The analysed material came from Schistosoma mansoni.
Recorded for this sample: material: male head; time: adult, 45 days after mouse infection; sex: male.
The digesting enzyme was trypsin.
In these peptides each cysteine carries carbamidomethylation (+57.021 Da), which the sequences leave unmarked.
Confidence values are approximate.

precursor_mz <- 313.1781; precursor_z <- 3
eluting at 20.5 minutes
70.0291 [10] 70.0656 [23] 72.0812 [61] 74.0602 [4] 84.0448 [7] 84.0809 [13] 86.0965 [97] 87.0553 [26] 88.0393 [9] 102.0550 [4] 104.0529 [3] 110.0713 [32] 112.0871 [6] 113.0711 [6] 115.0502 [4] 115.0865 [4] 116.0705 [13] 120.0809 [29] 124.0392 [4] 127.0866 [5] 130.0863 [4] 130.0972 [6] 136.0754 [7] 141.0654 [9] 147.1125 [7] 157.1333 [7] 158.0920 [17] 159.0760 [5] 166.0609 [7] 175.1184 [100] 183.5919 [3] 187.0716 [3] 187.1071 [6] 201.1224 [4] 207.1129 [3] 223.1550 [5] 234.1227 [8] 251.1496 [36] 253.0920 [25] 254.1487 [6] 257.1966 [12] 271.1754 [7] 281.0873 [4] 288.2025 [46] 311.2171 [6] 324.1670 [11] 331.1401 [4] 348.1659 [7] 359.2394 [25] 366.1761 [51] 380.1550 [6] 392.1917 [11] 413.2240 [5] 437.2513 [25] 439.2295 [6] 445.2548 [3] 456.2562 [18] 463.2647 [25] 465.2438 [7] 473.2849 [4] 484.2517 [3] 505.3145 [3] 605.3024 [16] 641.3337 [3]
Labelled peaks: 175.12 -> y1; 288.20 -> y2; 359.24 -> y3; 473.28 -> y4; 251.15 -> b2; 366.18 -> b3; 183.59 -> b3++; 465.24 -> b4; 158.09 -> y1-NH3; 271.18 -> y2-NH3; 456.26 -> y4-NH3; 348.17 -> b3-H2O; 223.16 -> a2; 437.25 -> a4; 253.09 -> int HD; 72.08 -> imm V; 86.10 -> imm L/I; 87.06 -> imm N; 88.04 -> imm D; 110.07 -> imm H; 112.09 -> imm R-NH3
Candidate sequences:
- LHDVNALR: 0.99
PTMs: none
Molecular formula: C40H68N14O12
Precursor mass error: -1.7 ppm
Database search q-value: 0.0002
Protein match: RGS domain-containing protein (G4LX25)
Precursor neutral mass: 936.512 Da